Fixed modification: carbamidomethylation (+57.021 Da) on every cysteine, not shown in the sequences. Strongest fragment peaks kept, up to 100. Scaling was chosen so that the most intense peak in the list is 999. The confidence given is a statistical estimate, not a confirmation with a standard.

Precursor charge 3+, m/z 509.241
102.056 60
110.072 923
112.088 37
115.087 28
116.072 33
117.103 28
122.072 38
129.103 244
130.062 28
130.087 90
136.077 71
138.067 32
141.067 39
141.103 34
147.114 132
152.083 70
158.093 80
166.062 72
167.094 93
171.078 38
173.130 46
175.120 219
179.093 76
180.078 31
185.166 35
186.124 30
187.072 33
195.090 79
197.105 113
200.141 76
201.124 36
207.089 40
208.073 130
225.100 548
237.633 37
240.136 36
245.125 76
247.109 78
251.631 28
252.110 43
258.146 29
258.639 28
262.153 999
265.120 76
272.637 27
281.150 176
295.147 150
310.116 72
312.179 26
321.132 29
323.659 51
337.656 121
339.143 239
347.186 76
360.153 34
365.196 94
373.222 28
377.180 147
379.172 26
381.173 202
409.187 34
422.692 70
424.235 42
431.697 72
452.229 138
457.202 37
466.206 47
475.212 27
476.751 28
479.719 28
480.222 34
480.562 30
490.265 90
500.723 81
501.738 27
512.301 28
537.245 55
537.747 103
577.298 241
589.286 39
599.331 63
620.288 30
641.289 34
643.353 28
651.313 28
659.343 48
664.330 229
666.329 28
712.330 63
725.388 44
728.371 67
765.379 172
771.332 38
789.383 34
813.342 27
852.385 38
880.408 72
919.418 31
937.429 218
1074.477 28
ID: SHNIHGDTSSLDSR
P(correct): 99%
PTMs: none | Elemental formula: C60H96N22O25 | Intensity explained: 65% | Organism: Candida albicans | Order taken from the database: S1-H2
Annotation: 110.072 [Imm-H], 112.088 [Imm-R-17], 158.093 [y1-17], 167.094 [int(HG-28)], 173.130 [int(SL-28)], 175.120 [y1], 195.090 [int(HG)], 197.105 [a2], 201.124 [int(SL)], 207.089 [b2-18], 225.100 [b2], 245.125 [y2-17], 252.110 [int(HN)], 262.153 [y2], 295.147 [b5^2], 310.116 [int(HGD)], 321.132 [b3-18], 323.659 [b6^2], 339.143 [b3], 360.153 [y3-17], 365.196 [int(HNI)], 377.180 [y3], 381.173 [b7^2], 422.692 [b8-18^2], 424.235 [a4], 431.697 [b8^2], 452.229 [b4], 466.206 [b9-18^2], 475.212 [b9^2], 490.265 [y4], 537.747 [y10^2], 577.298 [y5], 589.286 [b5], 651.313 [y12^2], 664.330 [y6], 765.379 [y7], 880.408 [y8], 919.418 [y9-18], 937.429 [y9]

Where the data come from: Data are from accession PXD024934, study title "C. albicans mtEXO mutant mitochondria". The biological source of the sample is Candida albicans. Experimental condition: material: isolated mitochondria; extract: FASP trypsin digest. The digest was prepared with trypsin. Measured on LTQ Orbitrap Elite (HCD).